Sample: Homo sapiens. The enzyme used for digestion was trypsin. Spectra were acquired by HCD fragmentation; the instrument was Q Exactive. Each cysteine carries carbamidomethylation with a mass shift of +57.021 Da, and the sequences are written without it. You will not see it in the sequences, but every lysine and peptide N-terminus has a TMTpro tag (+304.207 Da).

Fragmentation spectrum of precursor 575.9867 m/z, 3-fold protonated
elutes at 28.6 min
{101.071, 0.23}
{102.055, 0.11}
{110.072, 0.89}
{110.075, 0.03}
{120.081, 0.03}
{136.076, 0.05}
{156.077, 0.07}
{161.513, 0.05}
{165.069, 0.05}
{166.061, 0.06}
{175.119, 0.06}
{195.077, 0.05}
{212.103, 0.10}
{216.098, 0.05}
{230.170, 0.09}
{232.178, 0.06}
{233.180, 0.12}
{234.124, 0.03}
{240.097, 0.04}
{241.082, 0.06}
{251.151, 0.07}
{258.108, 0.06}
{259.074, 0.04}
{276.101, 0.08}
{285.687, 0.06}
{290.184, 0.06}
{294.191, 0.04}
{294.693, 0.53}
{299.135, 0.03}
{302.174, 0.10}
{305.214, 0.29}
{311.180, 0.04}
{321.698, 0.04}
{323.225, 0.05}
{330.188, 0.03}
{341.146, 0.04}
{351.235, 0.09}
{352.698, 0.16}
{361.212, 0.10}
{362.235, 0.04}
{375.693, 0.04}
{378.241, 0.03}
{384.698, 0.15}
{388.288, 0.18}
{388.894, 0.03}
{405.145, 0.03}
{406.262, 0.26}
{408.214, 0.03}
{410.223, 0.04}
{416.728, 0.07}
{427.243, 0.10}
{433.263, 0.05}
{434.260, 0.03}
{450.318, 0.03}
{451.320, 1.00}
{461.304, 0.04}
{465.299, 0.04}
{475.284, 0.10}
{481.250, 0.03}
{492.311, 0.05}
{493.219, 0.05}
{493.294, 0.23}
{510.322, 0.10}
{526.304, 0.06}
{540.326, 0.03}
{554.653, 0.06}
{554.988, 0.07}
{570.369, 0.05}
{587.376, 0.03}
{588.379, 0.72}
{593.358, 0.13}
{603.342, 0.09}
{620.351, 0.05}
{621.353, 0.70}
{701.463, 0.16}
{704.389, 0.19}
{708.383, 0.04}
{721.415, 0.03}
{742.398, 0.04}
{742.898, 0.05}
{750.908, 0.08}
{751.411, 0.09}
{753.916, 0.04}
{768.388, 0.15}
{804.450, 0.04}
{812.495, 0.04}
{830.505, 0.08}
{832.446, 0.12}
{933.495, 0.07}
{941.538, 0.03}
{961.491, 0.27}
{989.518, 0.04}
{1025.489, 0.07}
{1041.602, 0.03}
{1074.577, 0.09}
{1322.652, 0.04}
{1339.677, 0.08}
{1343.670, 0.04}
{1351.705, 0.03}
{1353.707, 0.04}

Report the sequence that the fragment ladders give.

The precursor sits at m/z 575.9867 with charge 3+, so the neutral mass is 1724.938 Da.

y ions read from the C-terminal end; the starting point is water plus a proton (19.018):
y1 451.320: +432.302 = K(+304.21)
y2 588.379: +137.059 = H
y3 701.463: +113.084 = L/I
y4 830.505: +129.042 = E
Delta mass, final y ion to intact peptide (MH+): 895.44 = a gap that this step does not resolve

The b-ion series, read from the N-terminus, with a start of 1.007 (one proton):
b1 406.262: +405.255 = T with the terminal +304.21
b2 493.294: +87.032 = S
b3 621.353: +128.059 = Q
b4 768.388: +147.035 = M(+15.99)
b6 1025.489: +257.101 = a gap (could be A + W, or C(+57.02) + P, or E + Q, in either order)
Last b ion to MH+ minus water: 682.45 = a gap that this step does not resolve

b 768.388 plus y 830.505 differs from the neutral mass plus two protons by 128.06 = Q

The peptide matched here is TSQM[Oxidation]QELHK; its mass is calculated as 1724.938 Da. These steps cannot tell L from I.

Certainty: near certain
Ion assignments:
101.07	imm(Q)
102.06	imm(E)
110.07	imm(H)
216.10	int(SQ)
240.10	int(QE-H2O)
251.15	int(LH)
258.11	int(QE)
276.10	int(QM[Oxidation])
294.69	y2++
305.21	intact tag
351.24	y3++
405.15	int(M[Oxidation]QE)
406.26	b1+
451.32	y1+
465.30	a2+
475.28	b2-H2O+
493.29	b2+
554.65	p-CH4SO+++
554.99	p-CH4SO+++ isotope
570.37	y2-H2O+
588.38	y2+
593.36	a3+
603.34	b3-H2O+
621.35	b3+
701.46	y3+
704.39	b4-CH4SO+
768.39	b4+
812.50	y4-H2O+
830.51	y4+
832.45	b5-CH4SO+
941.54	y5-NH3+
961.49	b6-CH4SO+
1025.49	b6+
1041.60	y6-CH4SO+
1074.58	b7-CH4SO+